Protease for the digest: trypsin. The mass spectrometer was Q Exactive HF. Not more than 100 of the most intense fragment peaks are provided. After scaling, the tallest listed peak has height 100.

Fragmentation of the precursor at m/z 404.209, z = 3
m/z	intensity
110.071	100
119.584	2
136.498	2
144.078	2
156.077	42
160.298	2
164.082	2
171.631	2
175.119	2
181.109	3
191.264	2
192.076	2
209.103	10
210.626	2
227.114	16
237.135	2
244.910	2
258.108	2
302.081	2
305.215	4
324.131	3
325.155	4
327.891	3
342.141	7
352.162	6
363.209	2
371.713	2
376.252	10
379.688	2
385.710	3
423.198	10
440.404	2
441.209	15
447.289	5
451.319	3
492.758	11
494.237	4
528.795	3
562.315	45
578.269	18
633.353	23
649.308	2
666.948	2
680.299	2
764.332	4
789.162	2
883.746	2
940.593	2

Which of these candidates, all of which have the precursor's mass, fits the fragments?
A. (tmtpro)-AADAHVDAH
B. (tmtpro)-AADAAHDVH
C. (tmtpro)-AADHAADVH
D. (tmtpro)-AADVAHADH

Result: A, (tmtpro)-AADAHVDAH. Match counts for b and y ions: 14 for A, 9 for B, 9 for C and 8 for D.

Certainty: 0.99
Ion assignments: y1 = 156.077, y2 = 227.114, y3 = 342.141, y4 = 441.209, y5 = 578.269, y6 = 649.308, y6++ = 325.155, y7 = 764.332, b1 = 376.252, b2 = 447.289, b3 = 562.315, b4 = 633.353, b5++ = 385.710, b7++ = 492.758, y2-H2O = 209.103, y3-H2O = 324.131, y4-H2O = 423.198, internal HV = 237.135, internal ADA = 258.108, internal HVD = 352.162, Imm-H = 110.071, tag ion = 305.215